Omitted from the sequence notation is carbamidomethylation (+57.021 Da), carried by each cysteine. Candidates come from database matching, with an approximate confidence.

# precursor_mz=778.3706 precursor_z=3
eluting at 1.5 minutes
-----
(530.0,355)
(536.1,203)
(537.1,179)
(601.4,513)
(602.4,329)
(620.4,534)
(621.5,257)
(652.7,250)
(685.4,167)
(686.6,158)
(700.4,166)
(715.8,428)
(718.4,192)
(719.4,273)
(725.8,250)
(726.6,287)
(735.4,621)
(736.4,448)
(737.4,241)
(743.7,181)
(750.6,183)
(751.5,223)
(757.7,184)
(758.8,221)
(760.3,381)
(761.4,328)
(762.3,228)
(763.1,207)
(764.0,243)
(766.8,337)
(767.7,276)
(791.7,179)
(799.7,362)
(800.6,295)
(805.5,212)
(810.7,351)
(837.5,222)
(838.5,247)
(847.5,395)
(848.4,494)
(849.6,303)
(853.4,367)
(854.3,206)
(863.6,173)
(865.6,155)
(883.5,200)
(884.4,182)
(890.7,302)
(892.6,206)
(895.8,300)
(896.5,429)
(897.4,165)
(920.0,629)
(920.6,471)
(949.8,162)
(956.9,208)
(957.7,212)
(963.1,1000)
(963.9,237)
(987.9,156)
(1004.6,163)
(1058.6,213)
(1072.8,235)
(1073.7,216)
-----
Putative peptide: GDTYNGQFFTSGPLIDGVLGM[+15.9949]K
Certainty: probable, 90%
PTMs: oxidation on M21
Monoisotopic mass: 2332.1045 Da
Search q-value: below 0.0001
Observed mass: 2332.090 Da
Assigned peaks: 620.4 = y6 | 735.4 = y7 | 848.4 = y8 | 1058.6 = y10 | 530.0 = y10^2+ | 652.7 = y13^2+ | 799.7 = y15^2+ | 863.6 = y16^2+ | 883.5 = b8 | 743.7 = b14^2+ | 719.4 = b7-NH3 | 718.4 = y7-NH3 or b7-H2O | 621.5 = y6 13C | 849.6 = y8 13C

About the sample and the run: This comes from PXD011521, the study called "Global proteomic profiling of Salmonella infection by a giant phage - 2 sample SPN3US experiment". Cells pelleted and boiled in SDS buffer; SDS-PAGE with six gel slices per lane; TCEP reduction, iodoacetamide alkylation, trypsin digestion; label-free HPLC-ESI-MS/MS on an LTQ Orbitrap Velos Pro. Digestion protease: trypsin. The peptides were measured on LTQ Orbitrap Velos. Fragment tolerance: 0.5 m/z.